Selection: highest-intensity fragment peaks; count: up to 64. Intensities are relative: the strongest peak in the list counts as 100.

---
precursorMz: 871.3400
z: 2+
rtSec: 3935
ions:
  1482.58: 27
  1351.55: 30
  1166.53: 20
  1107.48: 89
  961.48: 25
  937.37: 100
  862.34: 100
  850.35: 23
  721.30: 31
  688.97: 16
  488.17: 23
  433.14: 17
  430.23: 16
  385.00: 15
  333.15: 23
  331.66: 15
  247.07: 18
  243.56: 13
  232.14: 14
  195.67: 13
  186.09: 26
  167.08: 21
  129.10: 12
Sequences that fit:
1. QMMDEGLSEEEAC(+57.02)GR: confident, 99%
Mods: carbamidomethylation on C13 | Calculated mass: 1740.6753 Da | Precursor error: -5.7 ppm | Bonds covered: 7 of 14 | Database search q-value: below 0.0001 | Protein: Malic enzyme (men-1, Q9U296) | Taxon: Caenorhabditis elegans | Neutral mass: 1740.665 Da | Residues the ladder does not order: Q1-M2, D4-E5, G6-L7, E10-C13, G14-R15
What each peak is: y8 (937.37); p-H2O²⁺ (862.34); y10 (1107.48); y6 (721.30); y12 (1351.55); y13 (1482.58); b4-H2O (488.17); y7 (850.35); internal MD (247.07); internal MDEG (433.14); y2 (232.14)

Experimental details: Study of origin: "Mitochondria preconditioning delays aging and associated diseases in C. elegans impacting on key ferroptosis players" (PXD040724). Organism(s): Caenorhabditis elegans. Recorded for this sample: material: whole worms; extract: tryptic digest of worm lysate. The peptides result from digestion with trypsin. The experiment used Q Exactive as its mass spectrometer.